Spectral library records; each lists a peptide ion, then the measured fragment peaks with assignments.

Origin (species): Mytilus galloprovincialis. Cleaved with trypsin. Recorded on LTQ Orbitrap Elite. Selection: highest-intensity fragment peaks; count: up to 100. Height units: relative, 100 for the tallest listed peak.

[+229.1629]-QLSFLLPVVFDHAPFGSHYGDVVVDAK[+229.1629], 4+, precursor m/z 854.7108
818.4911 | 100 b5
931.5735 | 71 b6
705.4063 | 67 b4
110.0704 | 60 imm H
261.2662 | 40
558.3391 | 39 b3
447.3095 | 36 y2
661.4021 | 35 y4
259.2725 | 33
230.1683 | 33 intact tag
562.3356 | 31 y3
255.2593 | 29
253.2394 | 28
259.2601 | 28
253.2521 | 27
120.0798 | 25 imm F
255.2467 | 22
376.2717 | 20 y1
169.1319 | 19 int(PV-CO)
197.1271 | 18 int(PV)
471.3088 | 17 b2
358.2271 | 16 b1
760.4675 | 15 y5
136.0748 | 14 imm Y
677.4137 | 14 a4
861.3439 | 13
1997.6775 | 12
1239.2009 | 11
1557.8767 | 11
1637.4050 | 11
1951.6259 | 10
687.3985 | 10 b4-H2O
1740.8091 | 10
696.3411 | 10
1854.1659 | 10
1194.6343 | 10
1382.9307 | 10
1031.5880 | 9 y8
859.5373 | 9 y6
558.2897 | 9 int(PVVFD)
1728.7234 | 9
1106.5045 | 8
296.1953 | 8 int(PVV)
324.1263 | 8 int(DHA)
965.7255 | 8
1212.0527 | 8
181.1073 | 7
526.2404 | 7 int(PFGSH)
456.3370 | 7
916.5425 | 7
836.3808 | 7
302.1482 | 7 int(PFG)
558.9562 | 7
937.3340 | 7
899.1157 | 7
540.3306 | 7 b3-H2O
774.7197 | 7
253.0911 | 6 int(DH)
641.4480 | 6
751.2585 | 6
170.4604 | 6
591.0990 | 6
699.7276 | 6
245.1261 | 6 int(PF)
473.0114 | 6
174.7993 | 6
562.9897 | 6
335.4488 | 5
132.6722 | 5
318.2604 | 5
362.0977 | 5
161.3108 | 5
152.2835 | 5
408.4965 | 5
249.1828 | 5
438.8040 | 5
257.1710 | 5
270.5869 | 5
330.2287 | 5 a1
234.9287 | 5
103.5704 | 5
187.5430 | 4
206.1195 | 4
120.2946 | 4
Estimated confidence: 0.99

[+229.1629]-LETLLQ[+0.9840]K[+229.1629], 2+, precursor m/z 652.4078
230.1686 | 100 intact tag
251.2459 | 82
257.2529 | 79
259.2598 | 79
261.2664 | 78
259.2725 | 66
255.2463 | 64
257.2660 | 64
253.2523 | 63
133.0849 | 45
376.2729 | 35 y1
1303.8140 | 21 parent
573.3407 | 21 b3
1145.6788 | 20
799.5035 | 18 b5
472.2931 | 16 b2
343.2519 | 15 b1
686.4236 | 15 b4
315.2576 | 14 a1
579.3122 | 14
505.3151 | 11 y2
188.1581 | 10
177.1109 | 9
110.0706 | 9
448.2744 | 9
658.4287 | 8 a4
120.0800 | 8
176.1584 | 8
832.5229 | 7 y5
618.3967 | 7 y3
961.5696 | 6 y6
444.2992 | 6 a2
136.0748 | 6
248.1798 | 6
1033.5405 | 6
1148.7032 | 6
1147.6860 | 5
186.1519 | 5
928.5437 | 5 b6
615.3997 | 5
1176.4265 | 4
731.4817 | 4 y4
175.1180 | 4
415.2848 | 4
1226.5592 | 4
1289.8113 | 4
1024.0453 | 4
294.2066 | 4
229.1662 | 4
215.1377 | 4
923.4418 | 4
904.4369 | 4
966.1362 | 4
545.3437 | 4 a3
187.1070 | 3
1085.2102 | 3
472.3434 | 3
716.4470 | 3
104.0520 | 3
183.1476 | 3
857.1879 | 3
912.1787 | 3
430.2831 | 3
763.4289 | 3
720.6161 | 3
305.2583 | 3
539.8155 | 3
530.8561 | 3
406.0345 | 3
386.2590 | 3
137.8185 | 3
589.7401 | 3
489.3563 | 3
173.1487 | 3
614.9348 | 3
555.3281 | 3 b3-H2O
132.1409 | 3
579.7229 | 3
539.9926 | 3
422.3807 | 2
422.9305 | 2
515.0520 | 2
447.5542 | 2
606.8454 | 2
186.1236 | 2
453.4908 | 2
240.4254 | 2
395.2514 | 2
210.7646 | 2
307.4816 | 2
392.2462 | 2
238.7099 | 2
175.7647 | 2
189.5359 | 2
164.7604 | 2
155.2371 | 2
117.8328 | 2
Estimated confidence: 0.95

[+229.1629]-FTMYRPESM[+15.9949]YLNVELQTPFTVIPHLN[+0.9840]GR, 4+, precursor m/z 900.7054
694.3566 | 100 y6
232.1385 | 84 y2
1714.8329 | 72 b12-CH4SO
1778.8243 | 67 b12
1251.6733 | 59 y11
2006.9325 | 43 b14
1551.6954 | 40 b10
235.1172 | 35 int(PH)
328.1631 | 31 int(TPF-H2O)
1007.5516 | 31 y9
347.1638 | 29 y3
677.3345 | 26 y6-NH3
217.1319 | 25 int(PF-CO)
807.4380 | 24 y7
406.2081 | 24
230.1682 | 23 intact tag
1942.9282 | 22 b14-CH4SO
346.1731 | 21 int(TPF)
257.2531 | 19
253.2520 | 19
259.2600 | 18
1878.8962 | 18
1154.6055 | 18 y10
245.1264 | 18 int(PF)
261.2664 | 18
257.2662 | 15
906.5020 | 14 y8
175.1179 | 14 y1
251.2457 | 13
101.0694 | 13 imm Q
110.0701 | 12 imm H
348.2007 | 12 int(IPH)
801.3995 | 12
460.2472 | 12 y4
890.4176 | 11
832.8934 | 11 b11^2
694.8201 | 11 b9^2
1641.8093 | 9
907.4499 | 8
1726.6553 | 8
463.2252 | 8 int(PHLN[+0.9840])
302.1468 | 8
212.1014 | 8
762.3544 | 7
1572.7734 | 7
1487.6711 | 7
120.0798 | 7 imm F
858.4219 | 7
844.4196 | 7
377.2359 | 7 b1
1500.7313 | 7
1308.1465 | 7
1380.4729 | 6
1511.5081 | 6
427.2300 | 6
1518.1140 | 6
862.5223 | 6
1386.9634 | 6
1602.2606 | 6
1243.8511 | 6
242.1481 | 6 int(LQ)
186.1225 | 6
197.1277 | 6
955.5453 | 6
803.4150 | 6
597.3062 | 6 y5
1079.0255 | 6
527.3285 | 5
1207.6461 | 5
349.2385 | 5 a1
207.1224 | 5 int(PH-CO)
102.0536 | 5 imm E
215.1131 | 5 y2-NH3
440.1946 | 5
846.8776 | 5
343.1571 | 5 int(NVE)
933.1985 | 5
894.6819 | 5
829.9587 | 5
459.2163 | 5
537.2713 | 5
746.4077 | 5
880.6959 | 5
373.2206 | 5
330.1379 | 5 y3-NH3
772.3790 | 5 b4
173.1277 | 4 int(TV-CO)
756.3063 | 4
538.3269 | 4
259.5336 | 4
527.5480 | 4
111.4397 | 4
642.4506 | 4
481.8490 | 4
372.4251 | 4
309.1962 | 4
312.1296 | 4
228.1325 | 4 int(LN)
201.1218 | 4 int(TV)
387.1505 | 4
Estimated confidence: 0.85
Also possible: [+229.1629]-FTM[+15.9949]YRPESMYLNVELQTPFTVIPHLN[+0.9840]GR - 0.10